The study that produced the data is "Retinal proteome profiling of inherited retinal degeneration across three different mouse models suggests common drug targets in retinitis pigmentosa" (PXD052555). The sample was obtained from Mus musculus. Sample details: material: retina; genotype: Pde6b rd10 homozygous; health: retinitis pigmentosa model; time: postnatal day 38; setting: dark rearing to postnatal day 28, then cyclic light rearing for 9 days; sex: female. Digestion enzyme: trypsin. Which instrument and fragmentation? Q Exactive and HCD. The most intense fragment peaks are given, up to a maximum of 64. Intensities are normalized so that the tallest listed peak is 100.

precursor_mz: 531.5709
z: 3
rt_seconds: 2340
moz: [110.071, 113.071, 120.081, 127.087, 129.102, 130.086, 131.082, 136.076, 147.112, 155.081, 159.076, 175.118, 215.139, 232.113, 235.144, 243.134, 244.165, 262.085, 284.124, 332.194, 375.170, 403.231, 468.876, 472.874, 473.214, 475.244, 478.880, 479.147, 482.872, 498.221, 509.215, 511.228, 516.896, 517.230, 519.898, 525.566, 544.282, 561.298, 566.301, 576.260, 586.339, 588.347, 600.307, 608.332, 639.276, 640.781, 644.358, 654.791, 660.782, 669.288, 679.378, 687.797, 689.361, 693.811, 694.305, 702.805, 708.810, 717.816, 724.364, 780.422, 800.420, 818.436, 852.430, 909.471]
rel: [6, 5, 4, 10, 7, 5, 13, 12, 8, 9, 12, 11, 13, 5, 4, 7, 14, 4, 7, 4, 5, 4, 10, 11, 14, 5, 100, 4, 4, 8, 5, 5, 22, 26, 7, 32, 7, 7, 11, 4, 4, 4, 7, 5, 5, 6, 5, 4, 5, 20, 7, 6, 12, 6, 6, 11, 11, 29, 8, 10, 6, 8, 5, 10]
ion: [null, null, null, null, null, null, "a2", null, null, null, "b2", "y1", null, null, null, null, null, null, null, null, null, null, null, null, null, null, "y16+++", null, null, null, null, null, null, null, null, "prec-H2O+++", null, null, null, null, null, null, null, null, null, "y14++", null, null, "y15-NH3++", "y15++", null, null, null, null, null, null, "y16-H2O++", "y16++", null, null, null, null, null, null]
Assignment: GTPGESGAAGPSGPIGSR and a calcium ion in place of two protons (+37.947 Da), position not fixed by the fragments (prob. 0.40)